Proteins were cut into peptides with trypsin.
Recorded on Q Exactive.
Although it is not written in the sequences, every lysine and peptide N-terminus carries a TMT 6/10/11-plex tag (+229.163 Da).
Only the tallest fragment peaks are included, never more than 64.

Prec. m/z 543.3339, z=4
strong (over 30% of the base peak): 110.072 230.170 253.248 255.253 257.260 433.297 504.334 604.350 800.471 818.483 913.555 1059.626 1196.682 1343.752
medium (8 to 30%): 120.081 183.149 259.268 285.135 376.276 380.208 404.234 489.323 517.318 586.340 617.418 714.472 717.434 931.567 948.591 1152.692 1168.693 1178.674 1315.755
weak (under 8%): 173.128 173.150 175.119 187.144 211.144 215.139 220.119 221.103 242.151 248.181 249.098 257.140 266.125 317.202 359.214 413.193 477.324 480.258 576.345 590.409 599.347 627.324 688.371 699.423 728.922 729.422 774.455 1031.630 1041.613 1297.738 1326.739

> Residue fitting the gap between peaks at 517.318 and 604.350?
The gap comes to 87.032. The residue that fits is serine (S), residue mass 87.032.

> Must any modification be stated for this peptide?
None.

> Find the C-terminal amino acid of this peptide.
Lysine, i.e. K.

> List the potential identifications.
{"SSLSLTLQHFLPLAGK": "99%"}

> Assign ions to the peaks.
376.276 = y1; 433.297 = y2; 504.334 = y3; 617.418 = y4; 714.472 = y5; 317.202 = b1; 404.234 = b2; 517.318 = b3; 604.350 = b4; 717.434 = b5; 818.483 = b6; 931.567 = b7; 1059.626 = b8; 1196.682 = b9; 1343.752 = b10; 728.922 = b11^2+; 586.340 = b4-18; 699.423 = b5-18; 800.471 = b6-18; 913.555 = b7-18; 1041.613 = b8-18; 1178.674 = b9-18; 489.323 = a3; 1031.630 = a8; 1168.693 = a9; 1315.755 = a10; 183.149 = int. LP-28; 187.144 = int. LT-28; 211.144 = int. LP; 215.139 = int. LT; 242.151 = int. LQ; 257.140 = int. HF-28; 266.125 = int. QH; 285.135 = int. HF; 413.193 = int. QHF; 480.258 = int. TLQH; 110.072 = imm H; 120.081 = imm F; 230.170 = cleaved tag

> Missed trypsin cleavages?
No, none.

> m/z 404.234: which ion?
Ion: b2. m/z: 404.234. Corresponds to the first 2 residues (SS), charge 1+.

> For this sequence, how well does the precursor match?
The mass error is +6.3 ppm, as the calculated m/z is 543.3305.

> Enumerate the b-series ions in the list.
b1, b2, b3, b4, b5, b6, b7, b8, b9, b10 and b11.